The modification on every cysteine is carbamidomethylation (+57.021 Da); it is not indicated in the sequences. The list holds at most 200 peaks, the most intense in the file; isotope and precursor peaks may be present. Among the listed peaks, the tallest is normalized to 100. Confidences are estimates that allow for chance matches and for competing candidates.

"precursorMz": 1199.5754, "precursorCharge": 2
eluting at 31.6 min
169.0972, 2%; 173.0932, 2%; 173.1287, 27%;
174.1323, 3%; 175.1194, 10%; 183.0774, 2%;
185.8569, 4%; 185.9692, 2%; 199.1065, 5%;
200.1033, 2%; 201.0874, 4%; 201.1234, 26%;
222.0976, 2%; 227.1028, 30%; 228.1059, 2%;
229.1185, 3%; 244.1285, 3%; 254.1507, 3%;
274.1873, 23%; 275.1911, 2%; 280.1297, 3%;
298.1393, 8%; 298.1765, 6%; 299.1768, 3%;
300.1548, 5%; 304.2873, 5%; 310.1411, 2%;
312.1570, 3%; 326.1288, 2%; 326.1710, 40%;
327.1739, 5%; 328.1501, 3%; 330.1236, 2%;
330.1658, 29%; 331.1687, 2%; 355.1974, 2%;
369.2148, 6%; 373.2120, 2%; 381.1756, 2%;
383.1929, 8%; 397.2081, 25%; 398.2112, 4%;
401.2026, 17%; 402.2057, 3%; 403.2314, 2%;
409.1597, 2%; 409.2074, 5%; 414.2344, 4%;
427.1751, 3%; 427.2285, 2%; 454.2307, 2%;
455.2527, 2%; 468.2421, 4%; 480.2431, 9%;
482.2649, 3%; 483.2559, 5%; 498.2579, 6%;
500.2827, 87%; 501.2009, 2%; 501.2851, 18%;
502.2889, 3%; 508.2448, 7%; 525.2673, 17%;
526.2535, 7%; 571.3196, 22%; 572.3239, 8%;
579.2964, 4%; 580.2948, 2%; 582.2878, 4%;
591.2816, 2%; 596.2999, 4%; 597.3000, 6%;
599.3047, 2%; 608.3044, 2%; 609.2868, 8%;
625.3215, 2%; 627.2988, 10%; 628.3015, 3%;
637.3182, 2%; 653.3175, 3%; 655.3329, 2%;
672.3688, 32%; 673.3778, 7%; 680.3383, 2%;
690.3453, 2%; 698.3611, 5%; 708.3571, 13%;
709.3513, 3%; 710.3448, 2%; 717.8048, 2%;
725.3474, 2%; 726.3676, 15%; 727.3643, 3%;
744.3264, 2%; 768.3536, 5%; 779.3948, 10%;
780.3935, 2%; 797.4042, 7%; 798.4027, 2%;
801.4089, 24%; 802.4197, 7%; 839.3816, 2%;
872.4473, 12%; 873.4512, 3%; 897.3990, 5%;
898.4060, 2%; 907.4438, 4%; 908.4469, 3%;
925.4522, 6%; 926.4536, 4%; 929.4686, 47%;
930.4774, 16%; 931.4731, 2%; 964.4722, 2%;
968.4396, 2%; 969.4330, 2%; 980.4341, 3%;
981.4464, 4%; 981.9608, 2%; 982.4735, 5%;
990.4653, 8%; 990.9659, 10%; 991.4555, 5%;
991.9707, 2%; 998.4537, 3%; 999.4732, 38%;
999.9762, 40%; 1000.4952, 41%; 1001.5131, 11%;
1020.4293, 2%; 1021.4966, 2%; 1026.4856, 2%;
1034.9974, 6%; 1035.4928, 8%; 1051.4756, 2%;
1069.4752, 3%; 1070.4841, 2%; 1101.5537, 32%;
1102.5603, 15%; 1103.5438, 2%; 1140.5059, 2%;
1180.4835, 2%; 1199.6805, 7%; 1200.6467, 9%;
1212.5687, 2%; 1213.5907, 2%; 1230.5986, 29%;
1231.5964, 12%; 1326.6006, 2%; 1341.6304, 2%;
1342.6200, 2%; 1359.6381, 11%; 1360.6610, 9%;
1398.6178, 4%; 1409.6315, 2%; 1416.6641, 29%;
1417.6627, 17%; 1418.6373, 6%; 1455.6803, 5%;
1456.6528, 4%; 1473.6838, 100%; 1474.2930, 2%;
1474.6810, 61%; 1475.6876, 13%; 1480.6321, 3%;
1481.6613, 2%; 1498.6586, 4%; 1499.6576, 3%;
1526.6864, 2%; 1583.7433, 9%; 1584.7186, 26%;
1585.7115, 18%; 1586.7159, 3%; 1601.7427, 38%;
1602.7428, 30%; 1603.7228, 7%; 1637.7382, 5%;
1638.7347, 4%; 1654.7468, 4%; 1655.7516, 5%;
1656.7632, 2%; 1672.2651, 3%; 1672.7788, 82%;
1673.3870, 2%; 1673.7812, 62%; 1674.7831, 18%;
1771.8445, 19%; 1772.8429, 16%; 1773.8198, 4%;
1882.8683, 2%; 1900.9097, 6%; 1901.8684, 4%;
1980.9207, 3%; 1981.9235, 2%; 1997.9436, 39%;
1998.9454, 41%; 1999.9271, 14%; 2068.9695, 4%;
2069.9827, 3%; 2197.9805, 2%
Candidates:
1. TVEAPEVAQGGEETAGAETAPEVR (99%)
Modifications: none
Elemental formula: C99H160N28O41
Monoisotopic mass: 2397.1296 Da
Precursor mass error: +2.8 ppm
Share of listed intensity explained: 80%
Measured neutral mass: 2397.136 Da
Residues whose order the peaks leave open: T1-V2, T14-A15
Peaks accounted for:
  175.1194 y1
  274.1873 y2
  403.2314 y3
  500.2827 y4
  571.3196 y5
  672.3688 y6
  801.4089 y7
  872.4473 y8
  929.4686 y9
  1101.5537 y11
  1230.5986 y12
  1359.6381 y13
  1416.6641 y14
  1473.6838 y15
  1601.7427 y16
  1672.7788 y17
  1771.8445 y18
  1997.9436 y20
  999.4732 y20^2+
  2068.9695 y21
  1034.9974 y21^2+
  201.1234 b2
  330.1658 b3
  401.2026 b4
  498.2579 b5
  627.2988 b6
  726.3676 b7
  797.4042 b8
  1526.6864 b16
  483.2559 y4-NH3
  1341.6304 y13-H2O
  1455.6803 y15-H2O
  1456.6528 y15-NH3
  1583.7433 y16-H2O
  1584.7186 y16-NH3
  1882.8683 y19-H2O
  1980.9207 y20-NH3
  990.4653 y20-H2O^2+
  1026.4856 y21-NH3^2+
  312.1570 b3-H2O
  383.1929 b4-H2O
  480.2431 b5-H2O
  609.2868 b6-H2O
  708.3571 b7-H2O
  779.3948 b8-H2O
  907.4438 b9-H2O
  964.4722 b10-H2O
  1021.4966 b11-H2O
  173.1287 a2
  599.3047 a6
  169.0972 int(AP)
  173.0932 int(TA)
  183.0774 int(EA-H2O)
  199.1065 int(PE-CO)
  200.1033 int(AQ)
  201.0874 int(EA)
  227.1028 int(PE)
  229.1185 int(VE)
  280.1297 int(EAP-H2O)
  298.1393 int(EAP)
  300.1548 int(VEA)
  326.1710 int(PEV)
  397.2081 int(VEAP)
  525.2673 int(PEVAQ)
  582.2878 int(PEVAQG)
  174.1323 a2 M+1
  228.1059 int(PE) M+1
  275.1911 y2 M+1
  327.1739 int(PEV) M+1
  331.1687 b3 M+1
  398.2112 int(VEAP) M+1
  402.2057 b4 M+1
  501.2851 y4 M+1
  502.2889 y4 M+2
  572.3239 y5 M+1
  628.3015 b6 M+1
  673.3778 y6 M+1
  727.3643 b7 M+1
  780.3935 b8-H2O M+1
  798.4027 b8 M+1
  873.4512 y8 M+1
  908.4469 b9-H2O M+1
  930.4774 y9 M+1
  931.4731 y9 M+2
  990.9659 y20-H2O^2+ M+1
  999.9762 y20^2+ M+1
  1035.4928 y21^2+ M+1
  1102.5603 y11 M+1
  1231.5964 y12 M+1
  1417.6627 y14 M+1
  1474.6810 y15 M+1
  1475.6876 y15 M+2
  1585.7115 y16-NH3 M+1
  1586.7159 y16-NH3 M+2
  1602.7428 y16 M+1
  1673.7812 y17 M+1
  1674.7831 y17 M+2
  1772.8429 y18 M+1
  1981.9235 y20-NH3 M+1
  1998.9454 y20 M+1
  2069.9827 y21 M+1

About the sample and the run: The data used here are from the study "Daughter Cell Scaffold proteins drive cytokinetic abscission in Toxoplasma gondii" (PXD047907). Sample origin: Toxoplasma gondii GT1. The sample: material: tachyzoites. The protein sample was treated with trypsin for digestion. What were the spectra measured on? Q Exactive.